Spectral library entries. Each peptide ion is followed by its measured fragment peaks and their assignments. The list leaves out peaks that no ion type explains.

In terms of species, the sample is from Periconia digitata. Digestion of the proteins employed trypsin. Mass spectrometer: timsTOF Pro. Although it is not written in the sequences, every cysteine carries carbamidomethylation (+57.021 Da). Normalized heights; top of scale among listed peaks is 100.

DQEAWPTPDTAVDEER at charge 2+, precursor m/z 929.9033
244.088 (2) = b2
356.110 (1) = b3-NH3
373.132 (4) = b3
427.146 (2) = b4-NH3
444.167 (31) = b4
548.232 (3) = y4
602.252 (22) = a5
612.240 (4) = b5-H2O
630.248 (67) = b5
718.333 (2) = y6
727.299 (3) = b6
819.382 (3) = y7
828.345 (3) = b7
1031.461 (13) = y9
1132.500 (3) = y10
1141.463 (1) = b10
1211.543 (3) = y11-H2O
1229.557 (98) = y11
1415.635 (25) = y12
1858.804 (100) = parent
ID confidence: 99%

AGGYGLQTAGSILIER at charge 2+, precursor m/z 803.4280
417.239 (6) = y3
501.237 (2) = b6-H2O
519.255 (8) = b6
530.324 (7) = y4
620.860 (4) = y12-NH3²⁺
629.294 (8) = b7-H2O
630.280 (3) = b7-NH3
643.410 (8) = y5
647.316 (18) = b7
702.375 (6) = y13-NH3²⁺
730.343 (9) = b8-H2O
739.390 (4) = y14²⁺
748.353 (7) = b8
787.455 (29) = y7
794.918 (2) = parent-NH3²⁺
801.381 (6) = b9-H2O
819.383 (3) = b9
858.508 (23) = y8
959.548 (20) = y9
1070.587 (4) = y10-NH3
1087.608 (29) = y10
1200.670 (4) = y11
1240.709 (4) = y12-NH3
1257.706 (2) = y12
1605.843 (100) = parent
ID confidence: 99%

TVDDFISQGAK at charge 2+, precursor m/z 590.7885
257.161 (1) = y3-H2O
367.202 (3) = y7-NH3²⁺
378.129 (2) = internal-DDF
403.221 (3) = y4
431.165 (1) = b4
490.254 (13) = y5
560.231 (3) = b5-H2O
578.239 (4) = b5
581.779 (2) = parent-H2O²⁺
603.345 (11) = y6
691.339 (2) = b6
732.388 (2) = y7-H2O
750.404 (13) = y7
760.334 (2) = b7-H2O
848.409 (3) = y8-NH3
865.435 (18) = y8
889.389 (3) = b8-NH3
962.436 (1) = y9-H2O
980.459 (100) = y9
1079.531 (1) = y10
1080.534 (2) = y10 13C
ID confidence: 99%